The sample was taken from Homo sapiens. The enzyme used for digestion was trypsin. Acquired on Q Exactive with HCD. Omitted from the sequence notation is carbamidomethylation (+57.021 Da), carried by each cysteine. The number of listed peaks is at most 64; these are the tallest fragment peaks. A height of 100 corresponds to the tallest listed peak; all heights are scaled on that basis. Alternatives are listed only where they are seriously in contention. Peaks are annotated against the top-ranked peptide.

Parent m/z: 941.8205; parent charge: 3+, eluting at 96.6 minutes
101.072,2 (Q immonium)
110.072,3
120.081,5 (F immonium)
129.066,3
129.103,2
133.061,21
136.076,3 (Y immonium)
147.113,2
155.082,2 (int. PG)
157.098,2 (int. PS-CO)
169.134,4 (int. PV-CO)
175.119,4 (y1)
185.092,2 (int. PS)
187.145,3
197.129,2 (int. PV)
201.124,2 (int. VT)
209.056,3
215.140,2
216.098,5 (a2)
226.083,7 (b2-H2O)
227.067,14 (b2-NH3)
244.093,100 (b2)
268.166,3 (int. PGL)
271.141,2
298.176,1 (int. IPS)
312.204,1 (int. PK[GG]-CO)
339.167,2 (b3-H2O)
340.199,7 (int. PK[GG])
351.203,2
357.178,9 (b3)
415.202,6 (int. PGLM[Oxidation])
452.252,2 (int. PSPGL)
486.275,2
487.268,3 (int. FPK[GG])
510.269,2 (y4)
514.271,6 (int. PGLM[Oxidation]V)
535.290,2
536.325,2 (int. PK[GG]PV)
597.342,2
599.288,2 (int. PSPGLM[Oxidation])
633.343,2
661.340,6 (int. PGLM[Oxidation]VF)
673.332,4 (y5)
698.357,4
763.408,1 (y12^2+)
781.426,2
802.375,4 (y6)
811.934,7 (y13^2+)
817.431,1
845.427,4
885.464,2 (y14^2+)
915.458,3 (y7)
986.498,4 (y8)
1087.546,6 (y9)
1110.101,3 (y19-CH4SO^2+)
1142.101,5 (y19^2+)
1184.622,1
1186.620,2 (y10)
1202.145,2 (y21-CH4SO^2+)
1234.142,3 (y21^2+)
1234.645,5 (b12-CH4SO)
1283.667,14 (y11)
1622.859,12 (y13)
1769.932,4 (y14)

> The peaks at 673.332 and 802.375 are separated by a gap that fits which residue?
The spacing comes out at 129.043. That corresponds to glutamate (E), residue mass 129.043.

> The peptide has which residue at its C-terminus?
It is arginine (R).

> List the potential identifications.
{"DQIPSPGLM[Oxidation]VFPK[GG]PVTALEYTFSR": "99%"}